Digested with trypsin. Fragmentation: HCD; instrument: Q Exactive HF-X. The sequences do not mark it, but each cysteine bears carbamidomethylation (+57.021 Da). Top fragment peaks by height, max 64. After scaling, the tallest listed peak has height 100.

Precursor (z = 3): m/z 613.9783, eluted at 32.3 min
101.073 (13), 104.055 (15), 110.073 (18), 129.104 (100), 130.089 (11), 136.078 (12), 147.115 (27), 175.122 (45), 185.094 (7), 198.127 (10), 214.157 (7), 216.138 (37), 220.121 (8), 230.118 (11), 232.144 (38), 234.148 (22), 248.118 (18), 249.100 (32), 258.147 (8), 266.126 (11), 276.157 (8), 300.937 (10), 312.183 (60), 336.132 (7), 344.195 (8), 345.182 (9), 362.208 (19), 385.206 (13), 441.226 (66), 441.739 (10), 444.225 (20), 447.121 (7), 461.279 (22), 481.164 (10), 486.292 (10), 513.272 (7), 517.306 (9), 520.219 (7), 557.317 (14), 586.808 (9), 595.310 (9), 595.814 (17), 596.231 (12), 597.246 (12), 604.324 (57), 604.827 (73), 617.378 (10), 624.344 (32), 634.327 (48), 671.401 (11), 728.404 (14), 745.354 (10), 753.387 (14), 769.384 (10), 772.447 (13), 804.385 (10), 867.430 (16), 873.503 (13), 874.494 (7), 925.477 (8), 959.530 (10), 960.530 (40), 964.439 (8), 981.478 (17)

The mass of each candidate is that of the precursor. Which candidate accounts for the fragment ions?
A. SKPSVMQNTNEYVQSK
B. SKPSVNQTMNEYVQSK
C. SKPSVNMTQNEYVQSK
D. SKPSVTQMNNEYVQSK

The answer is D. Matching the b and y ions to the spectrum gives 8 for A, 8 for B, 8 for C and 10 for D.

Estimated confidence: very strong
Assignments: 101.07 [imm Q] | 104.06 [imm M] | 129.10 [y1-H2O] | 130.09 [y1-NH3] | 136.08 [imm Y] | 147.12 [y1] | 198.13 [b2-H2O] | 216.14 [b2] | 234.15 [y2] | 344.20 [y3-H2O] | 345.18 [y3-NH3] | 362.21 [y3] | 461.28 [y4] | 513.27 [internal-PSVTQ] | 624.34 [y5] | 728.40 [b7] | 753.39 [y6] | 804.39 [y14-NH3(2+)] | 867.43 [y7] | 981.48 [y8]